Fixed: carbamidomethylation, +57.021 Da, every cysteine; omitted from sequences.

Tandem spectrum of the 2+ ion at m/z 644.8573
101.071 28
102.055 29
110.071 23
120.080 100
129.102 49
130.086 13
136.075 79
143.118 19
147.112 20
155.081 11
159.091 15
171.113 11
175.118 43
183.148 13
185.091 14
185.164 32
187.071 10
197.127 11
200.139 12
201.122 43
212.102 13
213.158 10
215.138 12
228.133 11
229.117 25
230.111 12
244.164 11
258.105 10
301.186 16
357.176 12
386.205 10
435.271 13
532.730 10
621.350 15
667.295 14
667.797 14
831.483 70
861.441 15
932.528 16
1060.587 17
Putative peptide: VEQTPLWLFR (99%)
Modified residues: none
Formula: C62H93N15O15
Calculated mass: 1287.6976 Da
Mass error: +1.9 ppm
Matched intensity: 51%
Bonds covered: 6 of 9
Source protein: Uroporphyrinogen decarboxylase (hemE, B7GB77)
Protein positions: 15-24
Organism: Phaeodactylum tricornutum
Order taken from the database: V1-E2, P5-L6, L8-F9
Fragment ions:
imm Q 101.071
imm E 102.055
imm F 120.080
imm W 159.091
y1 175.118
a2 201.122
int. QT-H2O 212.102
b2 229.117
int. QT 230.111
int. EQ 258.105
b3 357.176
y3 435.271
y4 621.350
y6 831.483
y7 932.528
y8 1060.587

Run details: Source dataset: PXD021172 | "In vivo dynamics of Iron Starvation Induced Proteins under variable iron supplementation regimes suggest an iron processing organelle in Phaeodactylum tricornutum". The sample analysed here came from Phaeodactylum tricornutum. Experimental condition: material: cells. Proteins were digested with trypsin. The peptides were measured on Q Exactive Plus.